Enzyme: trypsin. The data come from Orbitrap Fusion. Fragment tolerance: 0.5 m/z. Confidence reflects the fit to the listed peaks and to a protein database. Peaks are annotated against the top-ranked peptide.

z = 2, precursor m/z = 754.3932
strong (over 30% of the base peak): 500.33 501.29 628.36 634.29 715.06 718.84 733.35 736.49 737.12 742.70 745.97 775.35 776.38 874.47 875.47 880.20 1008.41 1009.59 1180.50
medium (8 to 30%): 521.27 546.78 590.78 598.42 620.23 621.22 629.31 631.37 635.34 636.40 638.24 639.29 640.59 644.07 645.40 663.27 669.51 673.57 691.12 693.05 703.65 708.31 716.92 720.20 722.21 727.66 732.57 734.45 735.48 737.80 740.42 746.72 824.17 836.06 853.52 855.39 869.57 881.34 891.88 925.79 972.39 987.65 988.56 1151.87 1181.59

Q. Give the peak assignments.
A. y(4) = 500.33, y(4) iso1 = 501.29, b(4) = 521.27, y(5) = 628.36, b(5) = 634.29, b(5) iso1 = 635.34, y(10)++ = 640.59, b(6) = 733.35, y(6) = 775.35, y(6) iso1 = 776.38, y(7) = 874.47, y(7) iso1 = 875.47, y(8) = 987.65, b(8) = 1008.41

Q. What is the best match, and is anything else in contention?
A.
#1 IDEYIVFQPLDR | high, 99%

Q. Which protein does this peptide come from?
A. Clp R domain-containing protein (KP509_07G005700, A0A8T2UE36), residues 867 to 878.

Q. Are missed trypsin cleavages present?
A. No, none.